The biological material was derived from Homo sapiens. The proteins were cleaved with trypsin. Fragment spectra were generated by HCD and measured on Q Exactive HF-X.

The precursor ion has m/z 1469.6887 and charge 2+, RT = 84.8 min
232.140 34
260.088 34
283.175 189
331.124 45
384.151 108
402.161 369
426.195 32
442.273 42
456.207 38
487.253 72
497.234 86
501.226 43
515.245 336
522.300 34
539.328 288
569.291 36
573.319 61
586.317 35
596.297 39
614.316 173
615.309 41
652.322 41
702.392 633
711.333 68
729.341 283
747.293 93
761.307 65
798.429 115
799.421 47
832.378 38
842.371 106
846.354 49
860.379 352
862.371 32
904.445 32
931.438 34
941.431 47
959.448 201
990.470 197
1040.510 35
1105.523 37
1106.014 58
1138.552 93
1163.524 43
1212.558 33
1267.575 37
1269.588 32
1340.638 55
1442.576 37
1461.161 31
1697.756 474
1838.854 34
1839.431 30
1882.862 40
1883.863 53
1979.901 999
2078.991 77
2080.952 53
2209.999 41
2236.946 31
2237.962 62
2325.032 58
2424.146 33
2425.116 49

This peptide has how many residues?
Peptide length = 28 residues.

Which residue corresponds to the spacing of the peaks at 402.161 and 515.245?
Taking the difference yields 113.084, in agreement with leucine or isoleucine (L/I), residue mass 113.084.

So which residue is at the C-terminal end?
Arginine [R].

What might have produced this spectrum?
* SGDAAIVDMVPGKPMCVESFSDYPPLGR [99%]

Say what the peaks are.
232.14 (y2), 260.09 (b3), 283.18 (internal PGK), 331.12 (b4), 384.15 (b5-H2O), 402.16 (b5), 442.27 (y4), 487.25 (a6), 497.23 (b6-H2O), 515.25 (b6), 522.30 (y5-NH3), 539.33 (y5), 586.32 (a7), 596.30 (b7-H2O), 614.32 (b7), 702.39 (y6), 711.33 (b8-H2O), 729.34 (b8), 799.42 (y7-H2O), 842.37 (b9-H2O), 860.38 (b9), 904.45 (y8), 941.43 (b10-H2O), 959.45 (b10), 990.47 (y18++), 1105.52 (y20++), 1138.55 (y10), 1212.56 (y22++), 1267.58 (y11), 1461.16 (parent-NH3++), 1697.76 (y15), 1882.86 (y17), 1883.86 (y17 iso1), 1979.90 (y18), 2078.99 (y19), 2325.03 (y21), 2424.15 (y22)

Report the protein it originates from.
Elongation factor 1-alpha 1 (EEF1A1, P68104), residues 396 to 423; the same sequence is also encoded elsewhere (other genes: 1).

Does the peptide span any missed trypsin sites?
Missed cleavages: none.

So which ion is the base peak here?
The ion y18 gives the peak at m/z 1979.901; it corresponds to the last 18 residues (PGKPMCVESFSDYPPLGR), charge 1+.

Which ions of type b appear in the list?
b3, b4, b5, b6, b7, b8, b9 and b10.